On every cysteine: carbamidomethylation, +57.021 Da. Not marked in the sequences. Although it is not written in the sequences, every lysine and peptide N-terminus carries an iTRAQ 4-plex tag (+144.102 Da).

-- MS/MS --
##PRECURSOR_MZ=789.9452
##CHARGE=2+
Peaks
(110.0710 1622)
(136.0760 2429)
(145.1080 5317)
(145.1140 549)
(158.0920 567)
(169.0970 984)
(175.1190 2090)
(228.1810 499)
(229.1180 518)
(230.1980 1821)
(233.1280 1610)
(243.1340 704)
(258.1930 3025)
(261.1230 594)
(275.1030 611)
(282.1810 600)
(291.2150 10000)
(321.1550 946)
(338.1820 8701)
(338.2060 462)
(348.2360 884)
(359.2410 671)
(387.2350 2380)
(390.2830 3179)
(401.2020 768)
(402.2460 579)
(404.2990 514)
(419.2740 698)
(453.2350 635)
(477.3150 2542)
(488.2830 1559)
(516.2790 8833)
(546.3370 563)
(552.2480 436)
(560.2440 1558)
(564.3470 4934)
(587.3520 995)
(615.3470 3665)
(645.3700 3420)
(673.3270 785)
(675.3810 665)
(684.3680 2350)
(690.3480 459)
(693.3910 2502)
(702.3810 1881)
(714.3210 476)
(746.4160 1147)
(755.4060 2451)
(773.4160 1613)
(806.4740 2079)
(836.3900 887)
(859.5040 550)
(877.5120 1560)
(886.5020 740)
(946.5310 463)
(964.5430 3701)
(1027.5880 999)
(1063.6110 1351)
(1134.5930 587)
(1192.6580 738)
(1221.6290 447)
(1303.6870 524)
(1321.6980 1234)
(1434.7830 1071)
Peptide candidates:
  IEEVSALESSVK - 0.99
PTMs: only the fixed ones
Calculated monoisotopic mass: 1577.8756 Da
Matched intensity: 67%
Cleavages seen: 11 of 11
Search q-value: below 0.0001
Protein's organism: Mus musculus
Measured neutral mass: 1577.876 Da
Residues whose order the peaks leave open: none
Fragment matches:
291.2150 y1
516.2790 b3
145.1080 tag ion
564.3470 y4
964.5430 y8
615.3470 b4
390.2830 y2
258.1930 b1
477.3150 y3
693.3910 y5
755.4060 b6-18
387.2350 b2
684.3680 b5-18
806.4740 y6
702.3810 b5
230.1980 a1
773.4160 b6
877.5120 y7
488.2830 a3
1063.6110 y9
1321.6980 y11
587.3520 a4
401.2020 int(SALE)
886.5020 b7
1192.6580 y10
243.1340 int(LE)
359.2410 a2
675.3810 y5-18
546.3370 y4-18
859.5040 y7-18
1303.6870 y11-18
229.1180 int(EV)
946.5310 y8-18

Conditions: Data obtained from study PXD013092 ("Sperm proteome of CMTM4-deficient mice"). The biological source of the sample is Mus musculus. Conditions of this sample: material: sperm; itraq mix: Cmtm4 knockout and wild type. Proteins were digested with trypsin. Which instrument? Q Exactive.